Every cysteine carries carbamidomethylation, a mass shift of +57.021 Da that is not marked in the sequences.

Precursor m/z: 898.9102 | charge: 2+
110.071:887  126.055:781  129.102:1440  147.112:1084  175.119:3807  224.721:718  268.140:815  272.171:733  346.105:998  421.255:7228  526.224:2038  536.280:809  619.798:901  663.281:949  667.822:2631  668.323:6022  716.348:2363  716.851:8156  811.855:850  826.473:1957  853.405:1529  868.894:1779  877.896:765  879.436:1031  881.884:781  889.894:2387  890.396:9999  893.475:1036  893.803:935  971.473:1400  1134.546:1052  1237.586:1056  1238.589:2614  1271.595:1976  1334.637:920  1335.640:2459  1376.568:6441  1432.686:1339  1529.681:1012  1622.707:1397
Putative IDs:
* (pyro)-QREEHYFCKDFVR, probability 99%
Modified residues: cyclisation to pyroglutamate on the N-terminus | Theoretical neutral mass: 1795.8100 Da | Precursor mass error: -2.3 ppm | Bond coverage: 7 of 12 | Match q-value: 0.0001 | Source protein: ADP-ribose glycohydrolase MACROD1 (MACROD1, Q9BQ69) | Organism: Homo sapiens | Precursor neutral mass: 1795.806 Da | Order not shown by the fragments: Q1-R2, F7-K9, F11-V12
Marked peaks: H immonium 110.071 | y1 175.119 | b2 268.140 | y3 421.255 | b4 526.224 | y4 536.280 | b5 663.281 | b12(2+) 811.855 | precursor-NH3(2+) 890.396 | y7 971.473 | y8 1134.546 | y9 1271.595 | b10 1376.568 | y11 1529.681 | b12 1622.707

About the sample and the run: This one is from Homo sapiens. Experimental condition: material: right atrium biopsy; clinical group: mitral valve regurgitation; fraction: 9. Peptides were produced with trypsin as the protease. MS/MS on Q Exactive, fragmentation by HCD.